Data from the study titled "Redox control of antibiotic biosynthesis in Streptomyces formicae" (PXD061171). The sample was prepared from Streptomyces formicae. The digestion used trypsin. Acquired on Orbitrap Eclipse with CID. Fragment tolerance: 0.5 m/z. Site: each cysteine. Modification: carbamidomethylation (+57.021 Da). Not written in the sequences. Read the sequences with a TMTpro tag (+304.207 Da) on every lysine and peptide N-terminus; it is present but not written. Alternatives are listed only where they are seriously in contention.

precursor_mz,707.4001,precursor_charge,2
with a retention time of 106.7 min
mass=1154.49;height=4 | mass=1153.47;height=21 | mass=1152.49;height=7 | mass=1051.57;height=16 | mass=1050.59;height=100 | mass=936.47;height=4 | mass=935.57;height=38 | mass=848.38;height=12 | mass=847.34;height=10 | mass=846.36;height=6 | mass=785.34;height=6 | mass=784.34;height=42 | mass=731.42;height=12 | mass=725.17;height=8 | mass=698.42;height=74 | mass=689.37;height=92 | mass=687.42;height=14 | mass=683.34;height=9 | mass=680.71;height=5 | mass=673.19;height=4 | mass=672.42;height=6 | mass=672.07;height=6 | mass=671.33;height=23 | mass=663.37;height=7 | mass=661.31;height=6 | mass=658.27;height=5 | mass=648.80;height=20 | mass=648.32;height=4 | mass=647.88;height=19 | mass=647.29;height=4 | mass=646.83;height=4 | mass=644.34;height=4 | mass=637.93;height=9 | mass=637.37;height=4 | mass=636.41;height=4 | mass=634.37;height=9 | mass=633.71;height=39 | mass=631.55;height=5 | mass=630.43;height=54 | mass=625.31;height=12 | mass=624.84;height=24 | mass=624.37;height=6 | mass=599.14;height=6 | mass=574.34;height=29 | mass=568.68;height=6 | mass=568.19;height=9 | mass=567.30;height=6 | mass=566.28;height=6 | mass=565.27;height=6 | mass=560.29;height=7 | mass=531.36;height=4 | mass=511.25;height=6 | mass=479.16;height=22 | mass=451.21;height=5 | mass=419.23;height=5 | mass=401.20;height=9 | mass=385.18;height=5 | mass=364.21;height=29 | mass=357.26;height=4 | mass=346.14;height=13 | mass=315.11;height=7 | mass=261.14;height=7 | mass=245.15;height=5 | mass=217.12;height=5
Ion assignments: 364.21 [y3 +PFT]; 479.16 [y4 +D]; 683.34 [y6 +GF]; 784.34 [y7 +T]; 531.36 [b2 +IL]; 630.43 [b3 +V]; 731.42 [b4 +T]; 935.57 [b6 +GF]; 1050.59 [b7 +D]; 346.14 [y3-18]; 698.42 [precursor-18^2]; 631.55 [b3 M+1]; 785.34 [y7 M+1]; 936.47 [b6 M+1]; 1051.57 [b7 M+1]
Candidate peptides:
1. ILVTGFDPFT - near certain
Mods: only the fixed ones; Molecular formula: C62[13C]7H105N11[15N]2O18; Calculated monoisotopic mass: 1412.7876 Da; Share of listed intensity explained: 45%; Cleavages seen: 5 of 9; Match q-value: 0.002; Neutral mass: 1412.786 Da; Termini: one end was not made by the enzyme; Residues the ladder does not order: I1-L2, G5-F6, P8-T10